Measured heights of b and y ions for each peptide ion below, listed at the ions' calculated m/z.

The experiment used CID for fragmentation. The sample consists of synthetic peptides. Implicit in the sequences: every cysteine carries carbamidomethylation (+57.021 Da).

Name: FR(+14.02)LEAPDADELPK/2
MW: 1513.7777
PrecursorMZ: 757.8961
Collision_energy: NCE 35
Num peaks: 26
244.166 21 y2
318.192 2 b2
357.250 5 y3
422.222 1 b7++
431.277 1 b3
457.740 2 b8++
486.292 16 y4
515.254 5 b9++
560.319 10 b4
579.775 6 b10++
601.319 3 y5
631.356 8 b5
636.317 4 b11++
672.356 25 y6
684.362 2 y12++
684.843 4 b12++
728.409 3 b6
843.436 32 b7
884.436 5 y8
914.473 3 b8
955.473 9 y9
1029.500 41 b9
1084.516 2 y10
1158.543 31 b10
1197.600 5 y11
1271.627 100 b11

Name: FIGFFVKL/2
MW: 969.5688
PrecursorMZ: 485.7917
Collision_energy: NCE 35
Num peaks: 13
260.197 7 y2
261.160 29 b2
318.181 3 b3
359.265 3 y3
420.244 5 b7++
465.250 5 b4
506.334 7 y4
612.318 2 b5
653.402 4 y5
710.424 100 y6
711.386 44 b6
823.508 2 y7
839.481 7 b7

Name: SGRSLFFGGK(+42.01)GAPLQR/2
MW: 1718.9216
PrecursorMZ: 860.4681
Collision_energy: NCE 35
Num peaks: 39
301.162 12 b3
303.178 3 y2
388.194 6 b4
416.262 1 y3
426.722 1 b8++
434.754 1 y8++
455.233 3 b9++
501.278 8 b5
513.314 46 y4
536.799 1 y10++
540.285 2 b10++
568.796 5 b11++
584.352 11 y5
604.315 2 b12++
610.333 1 y11++
641.373 37 y6
648.346 17 b6
652.841 2 b13++
709.383 3 b14++
710.391 5 y13++
773.412 2 b15++
788.441 15 y14++
795.415 21 b7
811.478 12 y7
816.952 7 y15++
852.436 16 b8
868.500 18 y8
909.458 9 b9
925.521 79 y9
1072.590 74 y10
1079.563 25 b10
1136.585 19 b11
1207.622 100 b12
1219.658 59 y11
1304.675 2 b13
1332.742 23 y12
1417.759 23 b14
1419.774 46 y13
1545.817 53 b15

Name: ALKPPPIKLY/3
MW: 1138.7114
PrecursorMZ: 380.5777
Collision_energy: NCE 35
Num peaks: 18
157.115 12 b3++
182.081 2 y1
185.128 7 b2
254.168 7 b5++
295.165 4 y2
302.694 6 b6++
313.223 1 b3
317.202 3 y5++
365.729 3 y6++
410.276 9 b4
414.255 7 y7++
423.260 4 y3
478.302 100 y8++
507.329 5 b5
534.844 14 y9++
536.344 13 y4
633.397 17 y5
827.503 2 y7

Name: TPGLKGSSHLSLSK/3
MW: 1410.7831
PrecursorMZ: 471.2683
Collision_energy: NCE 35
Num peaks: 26
147.113 7 y1
199.108 17 b2
234.145 9 y2
256.129 4 b3
342.706 15 y6++
347.229 4 y3
369.213 7 b4
386.222 9 y7++
433.230 39 b9++
434.261 54 y4
458.248 15 y9++
489.772 26 b10++
497.308 4 b5
522.296 30 y10++
533.288 15 b11++
547.345 54 y5
578.838 15 y11++
589.830 17 b12++
607.349 100 y12++
633.346 20 b13++
641.362 7 b7
655.875 37 y13++
684.404 4 y6
728.394 4 b8
865.453 2 b9
915.489 9 y9

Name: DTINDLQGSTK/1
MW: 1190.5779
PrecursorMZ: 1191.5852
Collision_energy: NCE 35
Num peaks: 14
392.214 21 y4
444.209 3 b4
520.273 20 y5
559.236 7 b5
633.357 82 y6
672.320 15 b6
748.384 24 y7
800.378 7 b7
857.400 12 b8
862.427 36 y8
944.432 7 b9
975.511 15 y9
1045.480 4 b10
1076.558 100 y10

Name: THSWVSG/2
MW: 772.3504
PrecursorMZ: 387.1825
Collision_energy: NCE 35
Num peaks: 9
163.071 50 y2
262.140 4 y3
306.150 1 b5++
326.146 5 b3
336.659 8 y6++
349.666 75 b6++
512.225 1 b4
611.294 100 b5
698.326 8 b6

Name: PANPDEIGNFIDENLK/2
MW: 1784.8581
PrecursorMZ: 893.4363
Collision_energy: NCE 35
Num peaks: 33
260.197 3 y2
283.140 15 b3
374.240 3 y3
380.193 4 b4
495.220 13 b5
503.282 21 y4
525.267 2 y9++
581.809 1 y10++
618.309 20 y5
624.262 18 b6
646.330 4 y11++
703.844 8 y12++
731.393 22 y6
737.346 30 b7
752.370 36 y13++
794.368 11 b8
809.391 32 y14++
844.910 23 y15++
878.462 29 y7
908.411 5 b9
992.505 15 y8
1049.526 100 y9
1055.479 8 b10
1162.610 44 y10
1168.563 11 b11
1283.590 26 b12
1291.653 23 y11
1406.680 7 y12
1412.633 4 b13
1503.733 82 y13
1526.676 5 b14
1617.776 7 y14
1639.760 7 b15

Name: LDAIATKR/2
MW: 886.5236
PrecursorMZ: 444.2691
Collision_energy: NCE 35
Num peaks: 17
175.119 5 y1
229.118 28 b2
238.153 1 y4++
294.695 6 y5++
300.155 38 b3
303.214 6 y2
330.214 100 y6++
357.213 2 b7++
387.727 29 y7++
404.262 28 y3
413.239 8 b4
475.299 87 y4
484.277 5 b5
585.324 3 b6
588.383 24 y5
659.420 29 y6
774.447 7 y7

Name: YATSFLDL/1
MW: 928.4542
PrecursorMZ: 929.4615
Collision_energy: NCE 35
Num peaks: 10
336.155 7 b3
360.213 4 y3
423.187 2 b4
507.281 14 y4
570.256 29 b5
594.313 11 y5
683.340 55 b6
695.361 27 y6
766.398 3 y7
798.367 100 b7

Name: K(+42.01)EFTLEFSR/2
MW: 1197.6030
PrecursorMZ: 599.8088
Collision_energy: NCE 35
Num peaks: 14
262.151 8 y2
300.155 26 b2
409.219 26 y3
447.224 24 b3
538.262 33 y4
548.271 8 b4
651.346 22 y5
661.356 9 b5
752.394 35 y6
790.398 8 b6
899.462 100 y7
937.467 5 b7
1024.499 1 b8
1028.505 6 y8